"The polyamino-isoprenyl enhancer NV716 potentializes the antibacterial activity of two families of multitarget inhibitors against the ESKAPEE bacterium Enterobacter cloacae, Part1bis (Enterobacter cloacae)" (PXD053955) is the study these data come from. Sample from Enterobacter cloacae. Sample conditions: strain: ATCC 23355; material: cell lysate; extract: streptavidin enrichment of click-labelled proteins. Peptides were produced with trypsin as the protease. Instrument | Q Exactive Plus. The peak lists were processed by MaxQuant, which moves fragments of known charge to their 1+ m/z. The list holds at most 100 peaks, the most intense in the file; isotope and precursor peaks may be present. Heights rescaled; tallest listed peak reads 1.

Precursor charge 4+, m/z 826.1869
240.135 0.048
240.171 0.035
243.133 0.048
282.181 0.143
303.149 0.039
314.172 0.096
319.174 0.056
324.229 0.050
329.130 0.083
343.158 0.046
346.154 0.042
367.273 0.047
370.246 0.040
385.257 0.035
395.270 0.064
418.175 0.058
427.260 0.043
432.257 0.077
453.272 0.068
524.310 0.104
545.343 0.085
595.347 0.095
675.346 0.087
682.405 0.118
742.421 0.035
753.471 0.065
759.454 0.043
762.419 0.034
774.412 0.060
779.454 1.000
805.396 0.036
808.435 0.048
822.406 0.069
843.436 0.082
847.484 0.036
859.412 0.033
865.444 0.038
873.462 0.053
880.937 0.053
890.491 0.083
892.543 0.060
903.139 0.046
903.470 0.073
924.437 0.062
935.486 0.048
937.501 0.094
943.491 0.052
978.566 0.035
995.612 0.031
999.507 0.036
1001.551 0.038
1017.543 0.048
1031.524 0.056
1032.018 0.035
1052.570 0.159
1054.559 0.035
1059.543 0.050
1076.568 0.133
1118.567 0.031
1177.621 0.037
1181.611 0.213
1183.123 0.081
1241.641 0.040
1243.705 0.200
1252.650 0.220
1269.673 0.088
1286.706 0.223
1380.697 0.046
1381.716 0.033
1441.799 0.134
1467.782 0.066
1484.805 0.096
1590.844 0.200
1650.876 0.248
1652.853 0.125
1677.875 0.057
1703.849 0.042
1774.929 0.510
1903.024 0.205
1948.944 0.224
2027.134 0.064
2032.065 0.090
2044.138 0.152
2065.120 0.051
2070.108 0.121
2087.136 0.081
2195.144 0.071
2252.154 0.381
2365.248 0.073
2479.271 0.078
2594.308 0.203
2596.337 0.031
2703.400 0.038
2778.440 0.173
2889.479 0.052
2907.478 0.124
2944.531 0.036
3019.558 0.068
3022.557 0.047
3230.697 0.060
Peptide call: APILEALNDLGYEKPSPIQAEC[Carbamidomethyl]IPHLLSGR
P(correct): 0.99
Mods: carbamidomethylation on C22
Formula: C147H237N39O45S
Calculated mass: 3300.7176 Da
Bond coverage: 24 of 29
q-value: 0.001
Organism: Enterobacter cloacae
Neutral mass: 3300.718 Da
Residues the ladder does not order: P2-I3, N8-D9, P17-I18, S28-R30
Ion assignments:
| m/z | ion |
|---|---|
| 319.174 | y3 |
| 432.257 | y4 |
| 545.343 | y5 |
| 682.405 | y6 |
| 779.454 | y7 |
| 892.543 | y8 |
| 1052.570 | y9 |
| 1181.611 | y10 |
| 1252.650 | y11 |
| 1380.697 | y12 |
| 1590.844 | y14 |
| 1677.875 | y15 |
| 1774.929 | y16 |
| 1903.024 | y17 |
| 2032.065 | y18 |
| 2195.144 | y19 |
| 2252.154 | y20 |
| 2365.248 | y21 |
| 1183.123 | y21++ |
| 2594.308 | y23 |
| 865.444 | y23+++ |
| 903.139 | y24+++ |
| 2778.440 | y25 |
| 2907.478 | y26 |
| 3230.697 | y29 |
| 808.435 | y29++++ |
| 282.181 | b3 |
| 395.270 | b4 |
| 524.310 | b5 |
| 595.347 | b6 |
| 937.501 | b9 |
| 2889.479 | y26-H2O |
| 367.273 | a4 |
| 243.133 | LE internal |
| 314.172 | LEA internal |
| 324.229 | PIL internal |
| 453.272 | PILE internal |
| 903.470 | y24+++ M+1 |